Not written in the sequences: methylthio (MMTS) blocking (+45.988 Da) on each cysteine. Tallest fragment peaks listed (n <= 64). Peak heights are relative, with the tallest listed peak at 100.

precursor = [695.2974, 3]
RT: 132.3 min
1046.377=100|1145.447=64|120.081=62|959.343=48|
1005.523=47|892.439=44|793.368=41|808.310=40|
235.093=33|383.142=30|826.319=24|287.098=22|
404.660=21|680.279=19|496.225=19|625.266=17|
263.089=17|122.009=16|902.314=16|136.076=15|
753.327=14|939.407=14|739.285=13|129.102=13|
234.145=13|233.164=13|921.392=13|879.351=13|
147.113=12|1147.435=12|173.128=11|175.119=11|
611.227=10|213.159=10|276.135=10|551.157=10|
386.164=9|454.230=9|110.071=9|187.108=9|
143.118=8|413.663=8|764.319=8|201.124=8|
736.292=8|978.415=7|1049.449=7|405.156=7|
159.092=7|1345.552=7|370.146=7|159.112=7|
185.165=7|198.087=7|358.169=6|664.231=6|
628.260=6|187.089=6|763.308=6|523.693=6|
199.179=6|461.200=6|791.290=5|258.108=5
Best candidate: LCGSGFQSIVSGCQEICSK (confidence 0.90)
Modifications: only the fixed ones | Theoretical neutral mass: 2082.8375 Da | Share of listed intensity explained: 61% | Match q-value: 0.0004 | Source protein: 3-ketoacyl-CoA thiolase, mitochondrial (Acaa2, P13437)
Peak identities: immonium F (120.081), y1-H2O (129.102), y1 (147.113), int VS-CO (159.112), int SI-CO (173.128), int IV-CO (185.165), int VS (187.108), int SI (201.124), int IV (213.159), y2 (234.145), a2 (235.093), int QE (258.108), b2 (263.089), int FQ (276.135), y3 (383.142), y4 (496.225), y9^2 (523.693), b6 (611.227), y5 (625.266), y6-NH3 (736.292), b7 (739.285), y6 (753.327), b8-H2O (808.310), b8 (826.319), y7 (902.314), b9-H2O (921.392), b9 (939.407), y8 (959.343), y9 (1046.377), y10 (1145.447), y12 (1345.552)
Probably co-isolated: GNDVLVIECNLR, charge 2, m/z 695.85; its peaks: y1 (175.119), b3 (287.098), b4 (386.164), y6 (793.368), y7 (892.439), y8 (1005.523)

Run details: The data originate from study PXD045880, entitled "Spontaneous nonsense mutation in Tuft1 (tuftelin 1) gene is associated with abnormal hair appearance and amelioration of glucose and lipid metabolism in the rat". Source species: Rattus norvegicus. Experimental condition: strain: BXH6 recombinant inbred; material: liver; genotype: Tuft1 nonsense mutant. Protease: trypsin. Acquisition: HCD on Orbitrap Exploris 480.